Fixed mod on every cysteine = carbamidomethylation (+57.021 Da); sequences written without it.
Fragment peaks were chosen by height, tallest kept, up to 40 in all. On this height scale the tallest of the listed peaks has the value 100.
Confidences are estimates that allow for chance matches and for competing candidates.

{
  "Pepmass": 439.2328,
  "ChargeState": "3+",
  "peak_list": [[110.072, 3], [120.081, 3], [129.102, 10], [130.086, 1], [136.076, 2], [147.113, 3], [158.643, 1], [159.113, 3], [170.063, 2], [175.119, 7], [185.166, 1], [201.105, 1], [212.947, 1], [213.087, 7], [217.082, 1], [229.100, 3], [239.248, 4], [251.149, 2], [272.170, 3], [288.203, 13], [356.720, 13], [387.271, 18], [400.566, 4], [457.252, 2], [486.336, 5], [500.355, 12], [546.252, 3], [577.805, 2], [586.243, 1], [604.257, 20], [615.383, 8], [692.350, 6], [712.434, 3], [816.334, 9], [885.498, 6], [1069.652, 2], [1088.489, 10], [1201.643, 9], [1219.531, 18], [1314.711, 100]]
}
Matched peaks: b6 604.26 | y3 387.27 | y2 288.20 | y6^2+ 356.72 | y4 500.36 | b8 816.33 | y5 615.38 | y1 175.12 | y6 712.43 | b6-H2O 586.24
Putative IDs:
1) KSSEGDPDLVLR | 99%
PTMs: none
Elemental formula: C55H94N16O21
Theoretical neutral mass: 1314.6779 Da
Precursor error: -1.0 ppm
Explained intensity: 32%
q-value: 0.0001
Protein match: Probable ATP-dependent RNA helicase DHX35 (DHX35, Q9H5Z1)
Protein positions: 597-608
Stretches of unproven order: K1-D6

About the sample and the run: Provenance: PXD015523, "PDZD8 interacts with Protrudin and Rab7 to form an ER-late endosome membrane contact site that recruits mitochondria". The sample was obtained from Homo sapiens. The study identifies interaction partners of the ER protein PDZD8 and of Protrudin (ZFYVE27) to characterise an ER–late endosome membrane contact site. Endogenous proteins were immunoprecipitated from crosslinked HCT116 cells with anti-PDZD8 or anti-Protrudin antibodies, or without antibody as control, in three biological replicates each, and analysed by label-free mass spectrometry. Sample conditions: strain: HCT116; material: cells; treatment: DSP crosslinking; extract: immunoprecipitation, on-bead tryptic digest. Peptides were produced with trypsin as the protease. Recorded on Q Exactive Plus. Where isotope peaks gave a fragment's charge, it was converted to its singly charged m/z.